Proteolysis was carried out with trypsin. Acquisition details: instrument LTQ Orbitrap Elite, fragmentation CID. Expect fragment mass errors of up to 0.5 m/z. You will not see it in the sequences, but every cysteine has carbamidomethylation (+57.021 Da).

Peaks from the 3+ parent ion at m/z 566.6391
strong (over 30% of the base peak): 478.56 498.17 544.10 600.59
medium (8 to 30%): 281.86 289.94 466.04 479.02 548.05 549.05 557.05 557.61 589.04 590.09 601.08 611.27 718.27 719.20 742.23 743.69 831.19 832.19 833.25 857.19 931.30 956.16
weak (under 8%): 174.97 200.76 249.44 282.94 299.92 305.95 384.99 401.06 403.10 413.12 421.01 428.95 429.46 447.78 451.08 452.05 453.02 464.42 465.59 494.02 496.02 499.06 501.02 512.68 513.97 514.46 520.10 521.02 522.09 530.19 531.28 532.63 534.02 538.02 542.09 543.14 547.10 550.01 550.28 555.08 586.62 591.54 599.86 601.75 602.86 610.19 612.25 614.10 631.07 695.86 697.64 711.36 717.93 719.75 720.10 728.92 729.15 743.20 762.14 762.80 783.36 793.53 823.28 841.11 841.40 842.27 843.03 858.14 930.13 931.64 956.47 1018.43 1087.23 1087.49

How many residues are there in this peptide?
Its length is 14 residues.

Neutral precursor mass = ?
The calculation (m/z − 1.00728) × 3 returns 1696.895 Da.

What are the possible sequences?
RFPDDPEVMLPILR, 99%

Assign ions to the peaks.
b10^2+ (600.59); y4 (498.17); b8^2+ (478.56); b9^2+ (544.10); y6 (742.23); y5 (611.27); b7 (857.19); b8 (956.16); y7 (841.40); y1 (174.97); b5 (631.07); y5 iso1 (612.25); b9 (1087.23); b7 iso1 (858.14); y6 iso1 (743.20); b5-NH3 (614.10)

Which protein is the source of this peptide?
Rhizopine catabolism protein MocC (mocC, A0A2K9Z068, Rhizobium leguminosarum), residues 46 to 59 (shared; other genes: 4).

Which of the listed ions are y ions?
y1, y4, y5, y6 and y7.

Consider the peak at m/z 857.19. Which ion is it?
The ion observed at m/z 857.19 is b7. It represents the first 7 residues (RFPDDPE), charge 1+.

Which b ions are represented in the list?
b5, b7, b8, b9 and b10.